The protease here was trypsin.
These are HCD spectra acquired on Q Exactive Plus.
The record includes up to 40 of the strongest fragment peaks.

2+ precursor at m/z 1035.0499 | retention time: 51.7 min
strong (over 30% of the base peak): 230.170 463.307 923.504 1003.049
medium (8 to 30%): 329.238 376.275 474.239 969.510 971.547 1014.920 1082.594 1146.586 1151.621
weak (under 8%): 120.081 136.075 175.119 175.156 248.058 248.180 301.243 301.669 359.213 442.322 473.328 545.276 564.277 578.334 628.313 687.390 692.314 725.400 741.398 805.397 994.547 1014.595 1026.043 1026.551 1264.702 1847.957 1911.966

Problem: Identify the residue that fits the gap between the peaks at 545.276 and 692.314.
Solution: The gap comes to 147.038. The residue that fits is methionine (M) with oxidation, residue mass 147.035.

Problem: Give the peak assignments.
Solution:
| m/z | ion |
|---|---|
| 120.08 | imm(F) |
| 230.17 | cleaved tag |
| 359.21 | b1 |
| 376.28 | y1 |
| 463.31 | y2 |
| 474.24 | b2 |
| 545.28 | b3 |
| 578.33 | y3 |
| 628.31 | b4-CH4SO |
| 692.31 | b4 |
| 725.40 | y4 |
| 741.40 | b5-CH4SO |
| 805.40 | b5 |
| 923.50 | y6 |
| 969.51 | b7-CH4SO |
| 1003.05 | parent-CH4SO++ |
| 1026.04 | parent-H2O++ |
| 1026.55 | parent-H2O++ M+1 |
| 1082.59 | b8-CH4SO |
| 1146.59 | b8 |
| 1151.62 | y8 |
| 1264.70 | y9 |

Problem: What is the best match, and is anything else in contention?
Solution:
- [TMT6plex]-EDAM[Oxidation]ILDIPTFDSK[TMT6plex] - very high, 99%

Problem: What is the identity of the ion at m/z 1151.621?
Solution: m/z 1151.621 = y8; the last 8 residues (DIPTFDSK), charge 1+.

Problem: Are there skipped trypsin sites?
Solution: It has none.

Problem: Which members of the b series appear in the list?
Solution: b1, b2, b3, b4, b5 and b8.